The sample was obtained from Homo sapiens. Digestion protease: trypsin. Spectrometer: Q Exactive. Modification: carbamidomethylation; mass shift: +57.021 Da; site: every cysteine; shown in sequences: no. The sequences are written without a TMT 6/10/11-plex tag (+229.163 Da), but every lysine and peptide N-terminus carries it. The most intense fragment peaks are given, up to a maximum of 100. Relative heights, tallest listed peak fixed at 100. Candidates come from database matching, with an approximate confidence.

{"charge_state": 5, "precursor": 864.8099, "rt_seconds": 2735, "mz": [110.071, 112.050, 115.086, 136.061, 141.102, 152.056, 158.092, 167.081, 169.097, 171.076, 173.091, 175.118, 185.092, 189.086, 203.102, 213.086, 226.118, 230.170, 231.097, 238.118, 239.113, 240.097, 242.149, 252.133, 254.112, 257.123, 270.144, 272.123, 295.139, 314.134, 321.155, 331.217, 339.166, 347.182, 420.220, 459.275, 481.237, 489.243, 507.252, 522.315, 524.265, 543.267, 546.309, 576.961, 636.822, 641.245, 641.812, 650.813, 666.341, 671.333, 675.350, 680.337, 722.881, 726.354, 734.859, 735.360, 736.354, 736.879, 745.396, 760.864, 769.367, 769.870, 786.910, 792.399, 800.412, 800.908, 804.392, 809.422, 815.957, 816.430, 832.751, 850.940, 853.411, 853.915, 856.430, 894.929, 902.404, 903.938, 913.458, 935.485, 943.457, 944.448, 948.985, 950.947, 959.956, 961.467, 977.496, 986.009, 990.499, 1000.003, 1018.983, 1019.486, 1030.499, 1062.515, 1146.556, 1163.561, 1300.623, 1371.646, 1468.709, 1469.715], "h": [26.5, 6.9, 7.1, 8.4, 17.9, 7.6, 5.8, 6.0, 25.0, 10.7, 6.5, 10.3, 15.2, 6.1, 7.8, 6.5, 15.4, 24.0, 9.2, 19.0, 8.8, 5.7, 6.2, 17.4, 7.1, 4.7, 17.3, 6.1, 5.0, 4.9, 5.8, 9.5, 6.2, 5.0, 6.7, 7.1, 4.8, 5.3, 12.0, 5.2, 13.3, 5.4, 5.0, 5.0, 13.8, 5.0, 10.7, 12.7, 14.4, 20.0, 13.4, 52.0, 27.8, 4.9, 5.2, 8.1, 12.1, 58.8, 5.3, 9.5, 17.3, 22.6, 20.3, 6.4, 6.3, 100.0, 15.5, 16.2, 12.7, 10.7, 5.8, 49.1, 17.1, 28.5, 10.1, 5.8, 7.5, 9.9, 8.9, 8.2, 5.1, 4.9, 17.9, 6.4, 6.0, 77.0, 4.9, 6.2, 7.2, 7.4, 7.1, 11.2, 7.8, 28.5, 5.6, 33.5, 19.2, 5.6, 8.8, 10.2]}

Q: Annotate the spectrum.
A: 175.118 is y1; 420.220 is y4; 507.252 is y5; 736.354 is y7; 961.467 is y9; 481.237 is y9^2; 1062.515 is y10; 1163.561 is y11; 1300.623 is y12; 650.813 is y12^2; 1371.646 is y13; 1468.709 is y14; 734.859 is y14^2; 902.404 is y17^2; 331.217 is b1; 459.275 is b2; 546.309 is b3; 675.350 is b4; 804.392 is b5; 524.265 is b7^2; 636.822 is b9^2; 680.337 is b10^2; 736.879 is b11^2; 800.908 is b12^2; 913.458 is b14^2; 948.985 is b15^2; 158.092 is y1-17; 489.243 is y5-18; 943.457 is y9-18; 944.448 is y9-17; 641.812 is y12-18^2; 769.367 is y15-98^2; 853.411 is y17-98^2; 903.938 is y18-98^2; 1018.983 is y20-98^2; 1030.499 is b7-17; 671.333 is b10-18^2; 792.399 is b12-17^2; 856.430 is b13-17^2; 990.499 is b16-18^2; 141.102 is int. PA-28; 169.097 is int. PA; 171.076 is int. TS-18; 173.091 is int. AT; 185.092 is int. TT-18; 189.086 is int. TS; 203.102 is int. TT; 213.086 is int. TE-18; 226.118 is int. PQ; 231.097 is int. TE; 239.113 is int. HT; 242.149 is int. LQ; 252.133 is int. PAT-18; 257.123 is int. QQ; 270.144 is int. PAT; 641.245 is int. PAS(ph)PAH; 110.071 is imm. H; 230.170 is intact tag; 735.360 is y14^2+i; 769.870 is y15-98^2+i; 853.915 is y17-98^2+i; 1019.486 is y20-98^2+i; 1469.715 is y14+i

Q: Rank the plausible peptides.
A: TQSEESRPQSLQQPATSTTETPAS(ph)PAHTTPQTQSTSGR
Conf.: firm